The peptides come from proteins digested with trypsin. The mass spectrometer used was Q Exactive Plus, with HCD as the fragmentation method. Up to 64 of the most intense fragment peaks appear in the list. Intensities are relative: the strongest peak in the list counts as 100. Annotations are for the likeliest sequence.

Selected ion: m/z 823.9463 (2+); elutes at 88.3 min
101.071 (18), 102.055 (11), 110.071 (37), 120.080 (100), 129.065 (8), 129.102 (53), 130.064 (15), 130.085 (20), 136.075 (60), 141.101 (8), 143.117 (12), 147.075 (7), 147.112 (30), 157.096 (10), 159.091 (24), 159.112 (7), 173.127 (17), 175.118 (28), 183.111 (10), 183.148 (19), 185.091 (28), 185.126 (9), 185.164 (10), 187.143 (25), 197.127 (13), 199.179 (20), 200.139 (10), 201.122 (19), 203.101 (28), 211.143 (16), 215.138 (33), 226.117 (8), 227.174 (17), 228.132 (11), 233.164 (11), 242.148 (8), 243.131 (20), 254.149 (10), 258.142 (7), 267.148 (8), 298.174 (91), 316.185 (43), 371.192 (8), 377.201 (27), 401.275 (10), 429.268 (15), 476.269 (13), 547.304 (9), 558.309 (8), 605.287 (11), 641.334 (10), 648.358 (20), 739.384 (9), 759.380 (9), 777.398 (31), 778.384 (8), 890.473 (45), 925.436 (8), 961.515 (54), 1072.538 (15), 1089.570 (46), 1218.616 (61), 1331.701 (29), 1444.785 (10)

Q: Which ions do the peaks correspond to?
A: 147.11 -> y1; 377.20 -> y3; 476.27 -> y4; 547.30 -> y5; 648.36 -> y6; 777.40 -> y7; 890.47 -> y8; 961.52 -> y9; 1089.57 -> y10; 1218.62 -> y11; 1331.70 -> y12; 1444.79 -> y13; 203.10 -> b2; 316.19 -> b3; 429.27 -> b4; 558.31 -> b5; 129.10 -> y1-H2O; 130.09 -> y1-NH3; 258.14 -> y2-H2O; 759.38 -> y7-H2O; 1072.54 -> y10-NH3; 185.09 -> b2-H2O; 298.17 -> b3-H2O; 739.38 -> b7-H2O; 401.28 -> a4; 173.13 -> int VT-CO; 183.11 -> int VT-H2O; 185.13 -> int AL; 187.14 -> int TL-CO; 197.13 -> int TL-H2O; 199.18 -> int LL-CO; 201.12 -> int VT; 215.14 -> int TL; 227.17 -> int LL; 243.13 -> int LE; 371.19 -> int LEQ; 101.07 -> imm(Q); 102.06 -> imm(E)

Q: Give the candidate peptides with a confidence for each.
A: {"TTLLEQALETAVTEK": "confident"}